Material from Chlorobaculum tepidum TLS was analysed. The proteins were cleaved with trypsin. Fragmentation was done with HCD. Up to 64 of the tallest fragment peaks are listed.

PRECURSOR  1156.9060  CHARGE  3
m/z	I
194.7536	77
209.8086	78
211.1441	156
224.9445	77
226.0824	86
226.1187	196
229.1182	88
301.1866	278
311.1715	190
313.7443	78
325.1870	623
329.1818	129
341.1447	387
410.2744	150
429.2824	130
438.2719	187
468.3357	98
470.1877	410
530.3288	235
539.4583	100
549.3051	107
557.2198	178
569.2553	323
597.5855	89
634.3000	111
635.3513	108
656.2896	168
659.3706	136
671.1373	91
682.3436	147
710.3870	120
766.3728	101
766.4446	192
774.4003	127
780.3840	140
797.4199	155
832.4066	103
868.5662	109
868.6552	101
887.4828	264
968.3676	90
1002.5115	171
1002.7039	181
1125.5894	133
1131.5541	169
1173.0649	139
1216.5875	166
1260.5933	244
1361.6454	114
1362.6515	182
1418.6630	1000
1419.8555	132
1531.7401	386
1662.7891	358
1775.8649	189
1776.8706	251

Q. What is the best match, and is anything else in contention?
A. LSQPLNISNASPQDEVIMLGTEEDLDETKGPK
How sure: 99%

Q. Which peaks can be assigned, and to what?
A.
m/z 1418.6630: y13
m/z 325.1870: internal PLN
m/z 470.1877: internal PQDE
m/z 341.1447: internal PQD
m/z 1531.7401: y14
m/z 1662.7891: y15
m/z 569.2553: internal PQDEV
m/z 301.1866: y3
m/z 887.4828: y8
m/z 1776.8706: y16 isotope
m/z 1260.5933: y11
m/z 530.3288: y5
m/z 226.1187: internal QP
m/z 766.4446: b7
m/z 311.1715: b3-H2O
m/z 1775.8649: y16
m/z 438.2719: internal PLNI
m/z 1362.6515: y12 isotope
m/z 1002.5115: y9
m/z 1131.5541: y10
m/z 211.1441: internal PL
m/z 682.3436: internal PQDEVI
m/z 659.3706: y6
m/z 1125.5894: b11
m/z 429.2824: y4
m/z 329.1818: b3
m/z 774.4003: y7
m/z 1361.6454: y12
m/z 635.3513: b6-H2O
m/z 766.3728: y14++
m/z 229.1182: internal EV